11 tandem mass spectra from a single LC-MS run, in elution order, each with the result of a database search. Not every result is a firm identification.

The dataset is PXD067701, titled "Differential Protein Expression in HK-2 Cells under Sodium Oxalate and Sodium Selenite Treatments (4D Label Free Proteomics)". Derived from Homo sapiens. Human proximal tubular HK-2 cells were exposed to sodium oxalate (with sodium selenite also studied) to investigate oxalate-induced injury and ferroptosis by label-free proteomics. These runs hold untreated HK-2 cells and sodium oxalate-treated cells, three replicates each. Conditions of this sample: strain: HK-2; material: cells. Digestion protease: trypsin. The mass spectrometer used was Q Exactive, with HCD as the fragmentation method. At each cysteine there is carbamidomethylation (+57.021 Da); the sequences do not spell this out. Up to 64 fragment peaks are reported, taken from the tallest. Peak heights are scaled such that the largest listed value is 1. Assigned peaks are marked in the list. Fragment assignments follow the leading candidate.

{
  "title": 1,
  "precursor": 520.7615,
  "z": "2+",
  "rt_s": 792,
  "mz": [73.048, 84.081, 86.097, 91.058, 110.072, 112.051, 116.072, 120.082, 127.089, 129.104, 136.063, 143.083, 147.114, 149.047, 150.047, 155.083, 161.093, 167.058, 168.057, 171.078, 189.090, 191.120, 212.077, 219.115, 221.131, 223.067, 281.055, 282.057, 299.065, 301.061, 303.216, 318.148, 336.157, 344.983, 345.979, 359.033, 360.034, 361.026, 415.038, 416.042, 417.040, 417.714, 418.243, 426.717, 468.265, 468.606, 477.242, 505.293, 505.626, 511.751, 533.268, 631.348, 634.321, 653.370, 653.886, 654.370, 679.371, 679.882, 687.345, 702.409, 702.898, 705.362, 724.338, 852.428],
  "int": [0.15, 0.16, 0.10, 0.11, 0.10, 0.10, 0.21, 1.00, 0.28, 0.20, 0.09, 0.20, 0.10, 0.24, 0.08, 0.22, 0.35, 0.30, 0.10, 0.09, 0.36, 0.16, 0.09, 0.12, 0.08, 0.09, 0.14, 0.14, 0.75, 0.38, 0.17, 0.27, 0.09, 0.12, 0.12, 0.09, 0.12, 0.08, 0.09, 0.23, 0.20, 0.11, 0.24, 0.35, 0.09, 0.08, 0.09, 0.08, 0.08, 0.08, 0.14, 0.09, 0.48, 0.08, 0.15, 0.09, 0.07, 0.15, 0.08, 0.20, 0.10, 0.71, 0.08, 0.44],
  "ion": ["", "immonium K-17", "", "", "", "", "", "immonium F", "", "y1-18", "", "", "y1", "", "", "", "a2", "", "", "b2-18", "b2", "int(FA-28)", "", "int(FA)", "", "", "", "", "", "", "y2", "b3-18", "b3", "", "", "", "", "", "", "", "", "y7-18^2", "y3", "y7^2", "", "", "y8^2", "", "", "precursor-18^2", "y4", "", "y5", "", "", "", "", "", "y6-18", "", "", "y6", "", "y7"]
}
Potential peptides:
* STFATDDRK	near certain
Theoretical neutral mass: 1039.4934 Da | Bonds covered: 8 of 8 | Observed mass: 1039.508 Da

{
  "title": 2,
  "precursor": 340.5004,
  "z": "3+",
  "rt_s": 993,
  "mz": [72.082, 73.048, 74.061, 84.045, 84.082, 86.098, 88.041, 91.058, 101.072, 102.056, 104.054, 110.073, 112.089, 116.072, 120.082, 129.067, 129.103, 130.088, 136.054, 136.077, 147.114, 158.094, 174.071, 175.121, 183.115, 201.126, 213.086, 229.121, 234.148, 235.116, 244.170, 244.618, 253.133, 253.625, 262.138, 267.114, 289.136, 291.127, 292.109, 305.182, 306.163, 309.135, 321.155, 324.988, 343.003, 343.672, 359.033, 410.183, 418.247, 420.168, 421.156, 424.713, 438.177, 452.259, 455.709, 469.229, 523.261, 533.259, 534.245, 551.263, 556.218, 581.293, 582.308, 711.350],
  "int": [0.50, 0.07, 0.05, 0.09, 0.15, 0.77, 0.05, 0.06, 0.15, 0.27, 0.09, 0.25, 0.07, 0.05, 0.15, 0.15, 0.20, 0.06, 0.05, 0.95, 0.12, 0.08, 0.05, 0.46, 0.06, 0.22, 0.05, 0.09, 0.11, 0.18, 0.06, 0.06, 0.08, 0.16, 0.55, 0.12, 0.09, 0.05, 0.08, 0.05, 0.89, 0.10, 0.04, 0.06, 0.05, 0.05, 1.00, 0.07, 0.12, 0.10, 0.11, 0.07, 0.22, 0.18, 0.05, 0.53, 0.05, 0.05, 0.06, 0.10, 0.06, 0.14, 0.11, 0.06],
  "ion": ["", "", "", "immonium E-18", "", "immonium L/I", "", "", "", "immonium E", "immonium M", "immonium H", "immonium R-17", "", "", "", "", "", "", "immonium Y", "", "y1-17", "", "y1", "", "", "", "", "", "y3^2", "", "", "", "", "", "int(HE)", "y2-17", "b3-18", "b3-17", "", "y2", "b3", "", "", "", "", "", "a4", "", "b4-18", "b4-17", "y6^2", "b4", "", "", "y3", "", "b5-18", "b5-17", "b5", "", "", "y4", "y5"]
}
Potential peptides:
* GNHELYMR	near certain
Theoretical neutral mass: 1018.4654 Da | Bonds covered: 6 of 7 | Observed mass: 1018.479 Da

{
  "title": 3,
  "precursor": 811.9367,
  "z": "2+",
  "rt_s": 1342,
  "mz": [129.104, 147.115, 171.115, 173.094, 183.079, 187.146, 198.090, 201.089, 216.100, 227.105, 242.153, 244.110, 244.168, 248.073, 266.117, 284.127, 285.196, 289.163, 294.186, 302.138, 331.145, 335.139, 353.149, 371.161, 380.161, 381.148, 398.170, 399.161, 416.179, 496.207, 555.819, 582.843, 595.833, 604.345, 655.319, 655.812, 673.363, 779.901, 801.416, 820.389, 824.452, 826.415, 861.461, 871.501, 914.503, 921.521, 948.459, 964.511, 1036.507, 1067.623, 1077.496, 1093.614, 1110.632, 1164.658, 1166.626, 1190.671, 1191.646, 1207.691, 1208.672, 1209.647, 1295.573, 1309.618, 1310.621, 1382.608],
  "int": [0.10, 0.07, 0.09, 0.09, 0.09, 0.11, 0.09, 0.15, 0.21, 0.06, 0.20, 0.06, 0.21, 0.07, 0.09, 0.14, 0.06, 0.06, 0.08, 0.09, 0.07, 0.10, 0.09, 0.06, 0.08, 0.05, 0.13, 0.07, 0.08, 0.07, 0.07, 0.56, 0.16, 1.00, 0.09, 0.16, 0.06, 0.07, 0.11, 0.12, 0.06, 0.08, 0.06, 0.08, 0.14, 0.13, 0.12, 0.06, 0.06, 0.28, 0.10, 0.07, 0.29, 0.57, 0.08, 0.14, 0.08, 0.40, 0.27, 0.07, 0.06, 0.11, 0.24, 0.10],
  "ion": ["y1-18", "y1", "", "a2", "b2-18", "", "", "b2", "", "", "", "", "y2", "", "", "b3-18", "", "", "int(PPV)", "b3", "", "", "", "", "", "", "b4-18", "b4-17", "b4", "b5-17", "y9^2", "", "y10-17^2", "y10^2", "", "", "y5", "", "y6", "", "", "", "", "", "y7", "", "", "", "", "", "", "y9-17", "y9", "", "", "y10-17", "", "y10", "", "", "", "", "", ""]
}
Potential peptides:
* EATNPPVIQEEK[Carbamyl]PK	very likely
Theoretical neutral mass: 1621.8312 Da | Bonds covered: 9 of 13 | Observed mass: 1621.859 Da

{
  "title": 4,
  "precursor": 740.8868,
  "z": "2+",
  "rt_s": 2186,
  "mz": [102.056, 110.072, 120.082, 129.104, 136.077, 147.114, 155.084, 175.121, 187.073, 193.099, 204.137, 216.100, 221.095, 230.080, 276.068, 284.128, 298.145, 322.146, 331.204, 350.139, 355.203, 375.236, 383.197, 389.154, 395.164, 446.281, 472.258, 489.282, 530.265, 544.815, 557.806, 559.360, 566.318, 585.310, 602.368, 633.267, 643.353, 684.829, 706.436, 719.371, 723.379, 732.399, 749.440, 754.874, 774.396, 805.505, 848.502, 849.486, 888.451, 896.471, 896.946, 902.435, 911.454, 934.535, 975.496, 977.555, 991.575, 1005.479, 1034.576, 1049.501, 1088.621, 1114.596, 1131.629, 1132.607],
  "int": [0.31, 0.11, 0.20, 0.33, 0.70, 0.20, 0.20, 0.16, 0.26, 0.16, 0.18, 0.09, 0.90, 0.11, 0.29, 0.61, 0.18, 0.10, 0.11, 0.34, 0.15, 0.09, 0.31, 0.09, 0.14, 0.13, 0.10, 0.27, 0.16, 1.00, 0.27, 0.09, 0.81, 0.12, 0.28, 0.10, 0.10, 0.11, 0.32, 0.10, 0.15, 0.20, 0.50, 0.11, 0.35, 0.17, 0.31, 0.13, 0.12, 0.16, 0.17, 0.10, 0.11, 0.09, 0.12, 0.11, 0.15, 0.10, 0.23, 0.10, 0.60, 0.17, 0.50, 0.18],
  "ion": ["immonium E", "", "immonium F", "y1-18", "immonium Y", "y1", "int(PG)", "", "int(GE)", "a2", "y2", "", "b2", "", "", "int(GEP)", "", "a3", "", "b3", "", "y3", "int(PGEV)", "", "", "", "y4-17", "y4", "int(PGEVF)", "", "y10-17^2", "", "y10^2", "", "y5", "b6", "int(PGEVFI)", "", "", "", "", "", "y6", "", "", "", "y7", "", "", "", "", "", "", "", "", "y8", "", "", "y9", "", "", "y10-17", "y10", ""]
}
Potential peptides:
* YGEPGEVFINK[Carbamyl]GK	very likely
Theoretical neutral mass: 1479.7358 Da | Bonds covered: 11 of 12 | Observed mass: 1479.759 Da

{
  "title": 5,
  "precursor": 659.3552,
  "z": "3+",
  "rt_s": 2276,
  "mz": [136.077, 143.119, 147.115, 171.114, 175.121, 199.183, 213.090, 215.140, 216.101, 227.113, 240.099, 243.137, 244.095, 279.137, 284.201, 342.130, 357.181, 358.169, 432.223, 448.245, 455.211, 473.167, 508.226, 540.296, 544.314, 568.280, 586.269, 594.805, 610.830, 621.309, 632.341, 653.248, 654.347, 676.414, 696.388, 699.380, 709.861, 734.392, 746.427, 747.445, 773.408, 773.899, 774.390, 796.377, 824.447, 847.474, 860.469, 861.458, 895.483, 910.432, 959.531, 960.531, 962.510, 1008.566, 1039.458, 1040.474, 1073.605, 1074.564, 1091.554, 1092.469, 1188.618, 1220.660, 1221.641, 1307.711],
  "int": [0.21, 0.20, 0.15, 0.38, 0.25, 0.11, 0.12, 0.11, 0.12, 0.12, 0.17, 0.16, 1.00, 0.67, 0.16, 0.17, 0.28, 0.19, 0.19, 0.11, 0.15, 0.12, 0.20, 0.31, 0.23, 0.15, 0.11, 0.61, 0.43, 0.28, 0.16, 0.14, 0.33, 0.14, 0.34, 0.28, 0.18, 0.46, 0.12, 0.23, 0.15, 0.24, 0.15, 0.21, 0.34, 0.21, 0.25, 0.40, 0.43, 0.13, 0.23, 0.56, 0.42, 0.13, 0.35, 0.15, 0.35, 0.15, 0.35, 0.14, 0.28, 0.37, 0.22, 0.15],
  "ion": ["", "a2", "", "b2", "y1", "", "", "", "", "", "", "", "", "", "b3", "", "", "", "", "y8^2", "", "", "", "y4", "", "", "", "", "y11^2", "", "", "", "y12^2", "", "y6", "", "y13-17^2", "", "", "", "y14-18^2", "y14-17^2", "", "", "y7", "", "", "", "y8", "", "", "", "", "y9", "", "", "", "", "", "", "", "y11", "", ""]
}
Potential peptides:
* VALEQQSPDIAQGVHLDR	near certain
Theoretical neutral mass: 1975.0123 Da | Bonds covered: 10 of 17 | Observed mass: 1975.044 Da

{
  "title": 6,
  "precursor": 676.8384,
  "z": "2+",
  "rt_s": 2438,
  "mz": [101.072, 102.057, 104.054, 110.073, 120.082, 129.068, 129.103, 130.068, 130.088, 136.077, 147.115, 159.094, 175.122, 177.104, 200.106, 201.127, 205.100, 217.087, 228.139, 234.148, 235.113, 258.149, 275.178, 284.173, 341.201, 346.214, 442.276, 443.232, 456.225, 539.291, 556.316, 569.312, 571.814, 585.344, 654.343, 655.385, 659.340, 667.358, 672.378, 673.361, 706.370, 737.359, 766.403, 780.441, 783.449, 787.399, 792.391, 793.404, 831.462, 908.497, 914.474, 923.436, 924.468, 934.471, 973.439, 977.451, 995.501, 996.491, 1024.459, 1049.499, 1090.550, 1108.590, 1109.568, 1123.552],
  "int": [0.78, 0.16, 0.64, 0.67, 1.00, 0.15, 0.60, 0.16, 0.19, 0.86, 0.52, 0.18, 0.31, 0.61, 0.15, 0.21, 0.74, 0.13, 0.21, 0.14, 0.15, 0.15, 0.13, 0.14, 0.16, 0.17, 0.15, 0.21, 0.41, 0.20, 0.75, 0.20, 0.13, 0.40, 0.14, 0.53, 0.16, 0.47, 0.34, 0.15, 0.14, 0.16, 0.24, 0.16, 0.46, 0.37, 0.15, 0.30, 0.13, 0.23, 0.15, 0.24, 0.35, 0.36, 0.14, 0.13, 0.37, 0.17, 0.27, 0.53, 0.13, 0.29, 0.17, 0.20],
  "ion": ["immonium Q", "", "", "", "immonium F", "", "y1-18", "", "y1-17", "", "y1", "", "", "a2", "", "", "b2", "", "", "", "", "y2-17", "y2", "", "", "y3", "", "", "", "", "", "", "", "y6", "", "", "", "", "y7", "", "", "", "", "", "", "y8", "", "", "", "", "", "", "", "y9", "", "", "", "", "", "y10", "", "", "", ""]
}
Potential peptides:
* GFVDFDSPAAAQK	near certain
Theoretical neutral mass: 1351.6408 Da | Bonds covered: 9 of 12 | Observed mass: 1351.662 Da

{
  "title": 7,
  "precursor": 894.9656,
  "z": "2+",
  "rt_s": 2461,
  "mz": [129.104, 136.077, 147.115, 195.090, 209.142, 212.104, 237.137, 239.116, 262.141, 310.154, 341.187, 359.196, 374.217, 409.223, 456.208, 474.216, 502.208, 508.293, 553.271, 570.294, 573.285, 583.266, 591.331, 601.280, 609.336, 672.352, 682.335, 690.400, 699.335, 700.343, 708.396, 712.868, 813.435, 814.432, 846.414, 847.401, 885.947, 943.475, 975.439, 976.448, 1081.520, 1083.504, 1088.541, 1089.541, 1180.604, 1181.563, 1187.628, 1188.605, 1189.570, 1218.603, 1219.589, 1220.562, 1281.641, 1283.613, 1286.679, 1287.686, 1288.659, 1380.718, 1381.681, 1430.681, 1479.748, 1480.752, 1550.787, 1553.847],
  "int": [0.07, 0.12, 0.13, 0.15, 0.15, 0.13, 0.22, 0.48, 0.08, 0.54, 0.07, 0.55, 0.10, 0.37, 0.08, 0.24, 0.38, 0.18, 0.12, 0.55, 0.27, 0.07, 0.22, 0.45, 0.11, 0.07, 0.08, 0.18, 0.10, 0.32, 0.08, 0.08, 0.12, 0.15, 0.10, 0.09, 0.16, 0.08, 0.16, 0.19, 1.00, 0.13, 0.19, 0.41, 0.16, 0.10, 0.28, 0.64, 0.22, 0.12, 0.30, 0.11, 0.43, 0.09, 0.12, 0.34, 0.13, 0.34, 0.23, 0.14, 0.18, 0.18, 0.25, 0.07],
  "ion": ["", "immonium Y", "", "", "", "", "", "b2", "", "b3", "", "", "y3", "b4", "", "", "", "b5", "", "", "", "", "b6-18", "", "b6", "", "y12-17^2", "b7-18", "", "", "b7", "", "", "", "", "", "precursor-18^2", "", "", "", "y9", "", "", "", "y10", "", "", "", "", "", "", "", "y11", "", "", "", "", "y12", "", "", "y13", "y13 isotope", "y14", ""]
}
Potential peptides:
* THAVVTVPAYFNDAQR	very likely
Theoretical neutral mass: 1787.8955 Da | Bonds covered: 7 of 15 | Observed mass: 1787.917 Da

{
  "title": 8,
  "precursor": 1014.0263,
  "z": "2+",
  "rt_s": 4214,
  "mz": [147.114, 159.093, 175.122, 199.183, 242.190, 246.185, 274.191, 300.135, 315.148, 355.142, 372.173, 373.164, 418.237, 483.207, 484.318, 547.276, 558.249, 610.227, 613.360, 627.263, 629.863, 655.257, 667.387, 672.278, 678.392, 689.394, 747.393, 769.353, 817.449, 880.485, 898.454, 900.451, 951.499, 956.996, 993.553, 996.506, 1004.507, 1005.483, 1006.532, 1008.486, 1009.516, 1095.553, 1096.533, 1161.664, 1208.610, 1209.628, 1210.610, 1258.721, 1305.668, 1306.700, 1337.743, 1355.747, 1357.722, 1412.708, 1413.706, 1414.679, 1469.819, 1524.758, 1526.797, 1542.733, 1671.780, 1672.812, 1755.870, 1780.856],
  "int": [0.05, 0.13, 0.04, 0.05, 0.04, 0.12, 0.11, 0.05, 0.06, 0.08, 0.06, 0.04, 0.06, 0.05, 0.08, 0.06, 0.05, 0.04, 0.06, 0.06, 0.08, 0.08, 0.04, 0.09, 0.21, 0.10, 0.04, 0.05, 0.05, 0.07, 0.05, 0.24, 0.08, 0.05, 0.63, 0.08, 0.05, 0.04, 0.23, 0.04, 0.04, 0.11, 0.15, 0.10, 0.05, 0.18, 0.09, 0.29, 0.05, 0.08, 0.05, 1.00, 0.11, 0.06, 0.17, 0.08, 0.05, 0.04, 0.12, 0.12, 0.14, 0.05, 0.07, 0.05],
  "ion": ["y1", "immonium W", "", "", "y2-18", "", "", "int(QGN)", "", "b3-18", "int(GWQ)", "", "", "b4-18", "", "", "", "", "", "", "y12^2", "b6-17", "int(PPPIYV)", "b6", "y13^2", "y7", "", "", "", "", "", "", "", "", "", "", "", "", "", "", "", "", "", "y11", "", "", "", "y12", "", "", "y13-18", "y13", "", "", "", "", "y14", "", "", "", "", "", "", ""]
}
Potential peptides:
* EGWQGNPPPIYVGSSPTLK	very likely
Theoretical neutral mass: 2026.0160 Da | Bonds covered: 6 of 18 | Observed mass: 2026.038 Da

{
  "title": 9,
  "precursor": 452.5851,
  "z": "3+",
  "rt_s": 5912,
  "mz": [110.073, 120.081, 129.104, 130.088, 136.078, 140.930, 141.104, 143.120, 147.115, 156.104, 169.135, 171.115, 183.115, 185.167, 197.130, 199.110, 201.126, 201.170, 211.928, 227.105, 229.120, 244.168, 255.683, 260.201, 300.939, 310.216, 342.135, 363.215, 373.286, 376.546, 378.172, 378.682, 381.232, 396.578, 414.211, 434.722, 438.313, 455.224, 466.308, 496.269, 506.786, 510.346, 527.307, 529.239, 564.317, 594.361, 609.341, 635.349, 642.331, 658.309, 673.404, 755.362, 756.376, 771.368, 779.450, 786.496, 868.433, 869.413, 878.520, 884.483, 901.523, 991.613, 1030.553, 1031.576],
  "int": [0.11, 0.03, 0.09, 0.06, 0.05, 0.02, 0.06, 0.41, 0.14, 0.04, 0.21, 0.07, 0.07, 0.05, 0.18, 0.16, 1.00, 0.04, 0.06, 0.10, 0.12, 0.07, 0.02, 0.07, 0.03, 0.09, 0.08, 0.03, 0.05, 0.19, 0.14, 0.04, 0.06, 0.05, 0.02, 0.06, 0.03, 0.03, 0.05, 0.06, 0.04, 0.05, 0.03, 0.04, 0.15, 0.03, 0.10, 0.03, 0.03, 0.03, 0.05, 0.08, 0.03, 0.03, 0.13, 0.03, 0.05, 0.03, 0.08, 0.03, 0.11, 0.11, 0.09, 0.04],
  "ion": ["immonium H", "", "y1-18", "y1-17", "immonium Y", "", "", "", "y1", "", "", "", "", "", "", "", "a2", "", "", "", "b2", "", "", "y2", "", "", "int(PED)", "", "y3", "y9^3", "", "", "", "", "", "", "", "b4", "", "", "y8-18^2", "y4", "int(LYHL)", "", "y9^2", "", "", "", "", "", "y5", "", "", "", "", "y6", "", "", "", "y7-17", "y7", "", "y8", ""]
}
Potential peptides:
* DLPEDLYHLIK	near certain
Theoretical neutral mass: 1354.7133 Da | Bonds covered: 9 of 10 | Observed mass: 1354.733 Da

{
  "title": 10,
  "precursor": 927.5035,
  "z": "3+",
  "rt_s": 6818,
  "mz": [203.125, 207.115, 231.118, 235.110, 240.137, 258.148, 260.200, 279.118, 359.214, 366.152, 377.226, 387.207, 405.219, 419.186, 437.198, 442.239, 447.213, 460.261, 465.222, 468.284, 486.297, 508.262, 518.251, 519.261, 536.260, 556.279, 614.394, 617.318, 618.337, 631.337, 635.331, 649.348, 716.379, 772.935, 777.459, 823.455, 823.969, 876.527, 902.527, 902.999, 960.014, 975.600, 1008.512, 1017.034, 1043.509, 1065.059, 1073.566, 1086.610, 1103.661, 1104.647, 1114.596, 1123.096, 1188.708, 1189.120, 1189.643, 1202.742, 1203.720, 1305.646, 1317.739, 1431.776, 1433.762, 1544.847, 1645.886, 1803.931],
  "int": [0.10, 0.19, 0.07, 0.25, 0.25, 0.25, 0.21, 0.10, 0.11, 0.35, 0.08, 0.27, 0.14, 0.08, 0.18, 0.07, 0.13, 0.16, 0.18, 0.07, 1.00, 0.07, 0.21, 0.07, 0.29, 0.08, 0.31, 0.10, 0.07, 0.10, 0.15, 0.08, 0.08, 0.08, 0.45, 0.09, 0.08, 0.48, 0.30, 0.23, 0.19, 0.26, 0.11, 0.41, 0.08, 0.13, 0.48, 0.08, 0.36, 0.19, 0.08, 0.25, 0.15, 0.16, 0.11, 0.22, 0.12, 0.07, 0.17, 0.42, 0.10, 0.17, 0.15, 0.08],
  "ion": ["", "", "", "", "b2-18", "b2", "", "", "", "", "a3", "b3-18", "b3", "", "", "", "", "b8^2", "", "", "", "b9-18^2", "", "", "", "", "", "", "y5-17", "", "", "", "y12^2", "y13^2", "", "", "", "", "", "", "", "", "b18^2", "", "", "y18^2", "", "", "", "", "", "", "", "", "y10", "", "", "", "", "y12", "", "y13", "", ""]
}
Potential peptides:
* EKFSSALRNSNLEIPDTLQELFAR selected as M+2	toss-up
Observed mass: 2779.489 Da (M+2 peak)

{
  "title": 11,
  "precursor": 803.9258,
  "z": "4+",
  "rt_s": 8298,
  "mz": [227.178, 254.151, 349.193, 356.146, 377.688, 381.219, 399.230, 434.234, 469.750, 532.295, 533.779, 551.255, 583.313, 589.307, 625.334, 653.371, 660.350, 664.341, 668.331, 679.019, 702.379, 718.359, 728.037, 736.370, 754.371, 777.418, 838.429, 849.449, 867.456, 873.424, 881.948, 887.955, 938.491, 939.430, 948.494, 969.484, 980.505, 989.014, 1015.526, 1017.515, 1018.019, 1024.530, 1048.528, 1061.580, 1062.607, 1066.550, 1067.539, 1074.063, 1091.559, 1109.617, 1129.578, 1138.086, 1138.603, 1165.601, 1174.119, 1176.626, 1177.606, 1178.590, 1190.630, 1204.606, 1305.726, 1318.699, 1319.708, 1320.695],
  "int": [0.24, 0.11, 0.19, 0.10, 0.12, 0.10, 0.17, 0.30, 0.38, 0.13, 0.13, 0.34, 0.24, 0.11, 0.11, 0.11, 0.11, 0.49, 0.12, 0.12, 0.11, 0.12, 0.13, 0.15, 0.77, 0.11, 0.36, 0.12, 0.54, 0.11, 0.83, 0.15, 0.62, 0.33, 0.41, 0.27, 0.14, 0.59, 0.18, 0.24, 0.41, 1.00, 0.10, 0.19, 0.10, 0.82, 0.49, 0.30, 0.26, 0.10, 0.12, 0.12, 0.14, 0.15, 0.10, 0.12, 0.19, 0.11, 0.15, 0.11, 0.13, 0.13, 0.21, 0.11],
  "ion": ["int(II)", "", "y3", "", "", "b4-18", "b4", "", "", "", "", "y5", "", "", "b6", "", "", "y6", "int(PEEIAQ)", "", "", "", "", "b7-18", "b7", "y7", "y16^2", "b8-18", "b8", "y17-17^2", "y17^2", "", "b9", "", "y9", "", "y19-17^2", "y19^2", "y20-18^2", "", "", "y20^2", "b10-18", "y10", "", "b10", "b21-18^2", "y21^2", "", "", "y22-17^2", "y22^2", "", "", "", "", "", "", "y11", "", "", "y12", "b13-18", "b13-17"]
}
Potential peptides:
* PVTTPEEIAQVATISANGDKEIGNIISDAMK	near certain
Theoretical neutral mass: 3211.6282 Da | Bonds covered: 18 of 30 | Observed mass: 3211.674 Da